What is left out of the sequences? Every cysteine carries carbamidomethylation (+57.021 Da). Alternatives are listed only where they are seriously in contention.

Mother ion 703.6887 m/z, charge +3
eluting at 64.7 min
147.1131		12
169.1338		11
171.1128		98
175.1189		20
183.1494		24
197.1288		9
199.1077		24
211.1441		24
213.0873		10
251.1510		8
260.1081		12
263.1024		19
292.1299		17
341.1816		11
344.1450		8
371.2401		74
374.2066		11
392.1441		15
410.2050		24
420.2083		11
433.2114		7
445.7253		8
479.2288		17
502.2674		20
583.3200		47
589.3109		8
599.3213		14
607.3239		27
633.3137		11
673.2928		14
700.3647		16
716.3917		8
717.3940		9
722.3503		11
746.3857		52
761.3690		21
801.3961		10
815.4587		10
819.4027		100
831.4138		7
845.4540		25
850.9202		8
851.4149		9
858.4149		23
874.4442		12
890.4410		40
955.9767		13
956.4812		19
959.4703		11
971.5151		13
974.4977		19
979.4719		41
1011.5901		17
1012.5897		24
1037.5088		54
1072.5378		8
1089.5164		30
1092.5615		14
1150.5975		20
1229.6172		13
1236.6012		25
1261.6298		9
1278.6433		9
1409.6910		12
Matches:
1. TPPLYQMQIFAPDKCTAK [confident]
Modified residues: only the fixed ones | Monoisotopic mass: 2108.0435 Da | Precursor error: +0.4 ppm | Matched intensity: 57% | Backbone bonds with an ion: 12 of 17 | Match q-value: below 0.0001 | From protein: 60S ribosomal protein L18a (DPMN_117837, A0A9D4GGG1) | Position in protein: 24-41 | Observed mass: 2108.044 Da | Order not shown by the fragments: T1-P2, P3-L4, Y5-Q6, C15-A17
Fragment matches:
147.1131		12 (y1)
169.1338		11 (unknown)
171.1128		98 (a2)
175.1189		20 (unknown)
183.1494		24 (int PL-CO)
197.1288		9 (unknown)
199.1077		24 (b2)
211.1441		24 (int PL)
213.0873		10 (int PD)
251.1510		8 (unknown)
260.1081		12 (int QM)
263.1024		19 (unknown)
292.1299		17 (int YQ)
341.1816		11 (int PDK)
344.1450		8 (unknown)
371.2401		74 (unknown)
374.2066		11 (int PLY)
392.1441		15 (unknown)
410.2050		24 (y7++)
420.2083		11 (unknown)
433.2114		7 (unknown)
445.7253		8 (y8++)
479.2288		17 (y4)
502.2674		20 (int PLYQ)
583.3200		47 (unknown)
589.3109		8 (y5-H2O)
599.3213		14 (int PPLYQ)
607.3239		27 (y5)
633.3137		11 (unknown)
673.2928		14 (int PDKCTA)
700.3647		16 (b6)
716.3917		8 (unknown)
717.3940		9 (unknown)
722.3503		11 (y6)
746.3857		52 (unknown)
761.3690		21 (int PLYQMQ)
801.3961		10 (y7-H2O)
815.4587		10 (unknown)
819.4027		100 (y7)
831.4138		7 (b7)
845.4540		25 (unknown)
850.9202		8 (y14++)
851.4149		9 (y14++ isotope)
858.4149		23 (unknown)
874.4442		12 (unknown)
890.4410		40 (y8)
955.9767		13 (y16++)
956.4812		19 (y16++ isotope)
959.4703		11 (b8)
971.5151		13 (unknown)
974.4977		19 (unknown)
979.4719		41 (unknown)
1011.5901		17 (unknown)
1012.5897		24 (unknown)
1037.5088		54 (y9)
1072.5378		8 (b9)
1089.5164		30 (unknown)
1092.5615		14 (unknown)
1150.5975		20 (y10)
1229.6172		13 (unknown)
1236.6012		25 (unknown)
1261.6298		9 (y11-NH3)
1278.6433		9 (y11)
1409.6910		12 (y12)
Probably mixed in: AVFDEVYPDPVR (2+), giving 175.12 y1, 371.24 y3, 433.21 b4, 583.32 y5, 746.39 y6, 845.45 y7, 974.50 y8, 1089.52 y9

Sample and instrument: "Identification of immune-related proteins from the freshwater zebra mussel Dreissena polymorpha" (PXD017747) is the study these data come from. The sample under study is from Dreissena polymorpha. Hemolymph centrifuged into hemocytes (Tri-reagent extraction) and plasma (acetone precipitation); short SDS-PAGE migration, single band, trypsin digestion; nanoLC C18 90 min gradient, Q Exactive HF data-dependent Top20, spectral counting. Digestion: trypsin. The instrument was Q Exactive HF.